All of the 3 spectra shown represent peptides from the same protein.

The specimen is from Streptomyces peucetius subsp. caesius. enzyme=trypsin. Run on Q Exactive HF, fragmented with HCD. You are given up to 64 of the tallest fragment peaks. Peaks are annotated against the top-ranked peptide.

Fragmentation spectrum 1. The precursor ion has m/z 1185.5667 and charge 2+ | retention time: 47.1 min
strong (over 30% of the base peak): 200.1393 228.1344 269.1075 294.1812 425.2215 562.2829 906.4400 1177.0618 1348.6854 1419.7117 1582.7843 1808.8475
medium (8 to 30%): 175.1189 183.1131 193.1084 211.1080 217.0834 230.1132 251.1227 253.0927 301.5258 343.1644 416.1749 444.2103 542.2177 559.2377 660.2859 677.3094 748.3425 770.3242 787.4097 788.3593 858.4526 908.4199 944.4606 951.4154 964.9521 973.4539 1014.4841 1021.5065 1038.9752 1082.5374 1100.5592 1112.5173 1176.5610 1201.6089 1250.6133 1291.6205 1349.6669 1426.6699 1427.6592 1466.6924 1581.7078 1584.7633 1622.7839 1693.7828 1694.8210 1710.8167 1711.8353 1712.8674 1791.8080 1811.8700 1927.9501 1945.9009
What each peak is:
- y4, 562.2829
- b16, 1808.8475
- b2, 228.1344
- a2, 200.1393
- internal HM, 269.1075
- prec-NH3^2, 1177.0618
- y3, 425.2215
- y13, 1582.7843
- y2, 294.1812
- y15^2, 906.4400
- y12, 1419.7117
- y11, 1348.6854
- prec-H2O^2, 1176.5610
- y8, 944.4606
- y15, 1811.8700
- b17^2, 973.4539
- b16-NH3, 1791.8080
- y17^2, 1014.4841
- y10, 1201.6089
- y14-NH3, 1693.7828
- internal DT, 217.0834
- y5, 677.3094
- y14, 1710.8167
- b2-NH3, 211.1080
- b17, 1945.9009
- b14, 1622.7839
- b12, 1426.6699
- b3, 343.1644
- y6, 748.3425
- b5, 559.2377
- b18^2, 1038.9752
- b8, 951.4154
- y9, 1100.5592
- internal TQ, 230.1132
- b19^2, 1112.5173
- b6, 660.2859
- internal HMF, 416.1749
- b7-H2O, 770.3242
- b5-NH3, 542.2177
- internal DH, 253.0927
- b4, 444.2103
- b17-NH3^2, 964.9521
- y9-H2O, 1082.5374
ID: NLDTDTQYAFTRPVADHMFK
Confidence: very strong, 99%

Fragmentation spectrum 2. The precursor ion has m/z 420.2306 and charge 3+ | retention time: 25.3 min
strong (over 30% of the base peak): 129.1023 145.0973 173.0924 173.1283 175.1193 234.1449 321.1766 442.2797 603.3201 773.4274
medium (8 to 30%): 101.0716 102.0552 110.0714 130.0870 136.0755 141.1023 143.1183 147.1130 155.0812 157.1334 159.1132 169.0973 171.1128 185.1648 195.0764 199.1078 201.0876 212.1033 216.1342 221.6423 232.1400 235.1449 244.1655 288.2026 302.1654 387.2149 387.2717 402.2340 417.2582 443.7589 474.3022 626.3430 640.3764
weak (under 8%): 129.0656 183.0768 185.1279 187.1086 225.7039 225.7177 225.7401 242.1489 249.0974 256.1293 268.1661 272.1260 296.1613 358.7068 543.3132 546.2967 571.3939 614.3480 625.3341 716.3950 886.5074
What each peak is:
- a2, 145.0973
- y5, 603.3201
- b2, 173.0924
- y7, 773.4274
- y1, 175.1193
- y7^2, 387.2149
- y3, 417.2582
- b2-H2O, 155.0812
- y8^2, 443.7589
- immonium E, 102.0552
- y2, 232.1400
- y5^2, 302.1654
- y8, 886.5074
- internal AEA, 272.1260
- internal ALG, 242.1489
- y6, 716.3950
- y4, 546.2967
- y6^2, 358.7068
ID: TAEALGLGEK[Carbamidomethyl]GR
Confidence: strong, 90%

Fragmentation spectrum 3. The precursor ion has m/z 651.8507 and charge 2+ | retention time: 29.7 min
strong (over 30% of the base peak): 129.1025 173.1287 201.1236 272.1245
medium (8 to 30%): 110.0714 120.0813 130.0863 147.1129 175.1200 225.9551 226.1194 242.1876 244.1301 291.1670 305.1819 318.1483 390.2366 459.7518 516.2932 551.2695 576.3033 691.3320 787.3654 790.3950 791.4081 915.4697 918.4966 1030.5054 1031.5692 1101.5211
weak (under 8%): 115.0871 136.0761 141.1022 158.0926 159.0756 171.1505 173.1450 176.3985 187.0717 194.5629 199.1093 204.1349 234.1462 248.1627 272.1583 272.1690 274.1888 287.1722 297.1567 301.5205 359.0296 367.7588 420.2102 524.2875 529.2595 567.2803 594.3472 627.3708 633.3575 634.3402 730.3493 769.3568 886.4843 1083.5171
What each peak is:
- y1-H2O, 129.1025
- b3, 272.1245
- y8, 790.3950
- y1, 147.1129
- a3, 244.1301
- y9, 918.4966
- y1-NH3, 130.0863
- y7, 691.3320
- y10, 1031.5692
- y3, 291.1670
- y9^2, 459.7518
- y4, 390.2366
- y6, 576.3033
- y10^2, 516.2932
- y12^2, 594.3472
- y2, 234.1462
ID: DGVLKVDGEVGSK
Confidence: very strong, 99%

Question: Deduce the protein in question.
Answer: Fructose-bisphosphate aldolase (fbaA, A0ABY6I8X1).

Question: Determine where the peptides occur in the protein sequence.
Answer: TAEALGLGEKGR (190-201), NLDTDTQYAFTRPVADHMFK (271-290), DGVLKVDGEVGSK (293-305).

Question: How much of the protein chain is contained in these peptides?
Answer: 13% of the protein: 45 of 340 residues.